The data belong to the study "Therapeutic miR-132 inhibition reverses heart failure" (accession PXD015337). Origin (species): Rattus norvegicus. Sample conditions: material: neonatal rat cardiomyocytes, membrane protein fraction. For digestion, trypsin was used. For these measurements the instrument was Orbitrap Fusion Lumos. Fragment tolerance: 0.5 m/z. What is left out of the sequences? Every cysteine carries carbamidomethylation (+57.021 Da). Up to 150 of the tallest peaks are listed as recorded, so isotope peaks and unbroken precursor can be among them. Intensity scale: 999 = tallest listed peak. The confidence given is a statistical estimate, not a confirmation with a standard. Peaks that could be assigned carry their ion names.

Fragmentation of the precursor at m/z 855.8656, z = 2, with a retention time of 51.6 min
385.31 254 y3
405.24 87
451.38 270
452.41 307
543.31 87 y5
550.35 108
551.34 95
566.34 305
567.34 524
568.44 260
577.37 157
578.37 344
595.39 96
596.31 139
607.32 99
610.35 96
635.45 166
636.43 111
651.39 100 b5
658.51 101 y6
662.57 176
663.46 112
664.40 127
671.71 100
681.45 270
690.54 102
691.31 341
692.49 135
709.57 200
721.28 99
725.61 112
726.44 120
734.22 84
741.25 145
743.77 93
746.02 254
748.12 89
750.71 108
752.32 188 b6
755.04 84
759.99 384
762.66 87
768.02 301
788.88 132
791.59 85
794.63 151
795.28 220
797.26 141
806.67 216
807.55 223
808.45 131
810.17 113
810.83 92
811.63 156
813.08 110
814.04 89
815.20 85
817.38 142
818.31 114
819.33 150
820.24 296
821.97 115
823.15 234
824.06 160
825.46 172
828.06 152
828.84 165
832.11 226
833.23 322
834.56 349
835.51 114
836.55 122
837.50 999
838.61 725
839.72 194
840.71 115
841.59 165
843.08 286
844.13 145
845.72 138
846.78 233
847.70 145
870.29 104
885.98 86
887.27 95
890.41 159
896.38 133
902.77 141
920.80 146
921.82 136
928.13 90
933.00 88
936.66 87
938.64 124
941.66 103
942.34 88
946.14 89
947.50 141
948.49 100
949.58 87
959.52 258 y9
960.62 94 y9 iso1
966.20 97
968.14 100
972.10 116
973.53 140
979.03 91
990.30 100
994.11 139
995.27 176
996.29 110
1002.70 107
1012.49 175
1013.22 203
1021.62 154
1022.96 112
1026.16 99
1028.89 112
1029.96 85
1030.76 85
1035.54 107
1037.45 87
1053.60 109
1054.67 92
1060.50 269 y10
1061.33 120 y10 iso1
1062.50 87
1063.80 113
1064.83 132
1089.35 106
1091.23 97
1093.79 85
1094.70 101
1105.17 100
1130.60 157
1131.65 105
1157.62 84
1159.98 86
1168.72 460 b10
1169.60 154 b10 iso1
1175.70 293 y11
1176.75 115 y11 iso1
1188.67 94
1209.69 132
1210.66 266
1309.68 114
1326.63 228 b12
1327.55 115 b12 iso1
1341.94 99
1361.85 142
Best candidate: GYEWDTGDEDSAPLR
Reliability: 90%
Modified residues: none
Theoretical neutral mass: 1709.7169 Da
Error: -0.2 ppm
Cleavages seen: 6 of 14